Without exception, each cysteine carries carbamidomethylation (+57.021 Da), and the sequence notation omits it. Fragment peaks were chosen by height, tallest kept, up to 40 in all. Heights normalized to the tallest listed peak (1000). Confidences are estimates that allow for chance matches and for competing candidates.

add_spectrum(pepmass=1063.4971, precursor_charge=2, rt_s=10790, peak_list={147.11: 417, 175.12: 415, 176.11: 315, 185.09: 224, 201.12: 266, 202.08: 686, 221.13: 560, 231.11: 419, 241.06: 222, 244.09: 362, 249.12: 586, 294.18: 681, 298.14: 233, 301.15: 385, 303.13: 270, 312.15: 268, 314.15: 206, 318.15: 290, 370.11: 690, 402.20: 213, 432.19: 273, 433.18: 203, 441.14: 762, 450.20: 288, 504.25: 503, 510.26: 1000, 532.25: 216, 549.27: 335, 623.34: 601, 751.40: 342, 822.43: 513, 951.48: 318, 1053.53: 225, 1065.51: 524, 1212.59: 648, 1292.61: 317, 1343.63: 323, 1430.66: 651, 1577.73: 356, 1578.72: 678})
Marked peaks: 147.11 -> y1 +K; 294.18 -> y2 +F; 510.26 -> y4 +SE; 623.34 -> y5 +I; 751.40 -> y6 +Q; 822.43 -> y7 +A; 951.48 -> y8 +E; 1212.59 -> y10 +FN; 1343.63 -> y11 +M; 1430.66 -> y12 +S; 1577.73 -> y13 +F; 249.12 -> b2 +FT; 450.20 -> b4 +SN; 549.27 -> b5 +V; 231.11 -> b2-H2O; 318.15 -> b3-H2O; 432.19 -> b4-H2O; 433.18 -> b4-NH3; 532.25 -> b5-NH3; 221.13 -> a2; 201.12 -> internal-IS; 202.08 -> internal-SN; 244.09 -> internal-NE; 301.15 -> internal-SNV; 303.13 -> internal-TSN; 402.20 -> internal-TSNV
Proposed sequence: FTSNVFSMFNEAQISEFK (confidence 0.99)
Chemical formula: C97H140N22O30S
Theoretical neutral mass: 2124.9826 Da
Precursor mass error: -1.4 ppm
Explained intensity: 67%
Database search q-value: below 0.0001
Source protein: Myosin regulatory light chain ef-hand protein (A0A5K4FCT1)
Protein positions: 17-34
Organism: Schistosoma mansoni

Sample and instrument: The origin of the sample is Schistosoma mansoni. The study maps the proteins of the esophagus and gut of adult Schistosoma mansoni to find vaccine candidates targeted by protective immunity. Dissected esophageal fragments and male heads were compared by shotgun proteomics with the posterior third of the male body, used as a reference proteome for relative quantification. Sample conditions: material: male head; time: adult, 45 days after mouse infection; sex: male. Digestion of the proteins employed trypsin.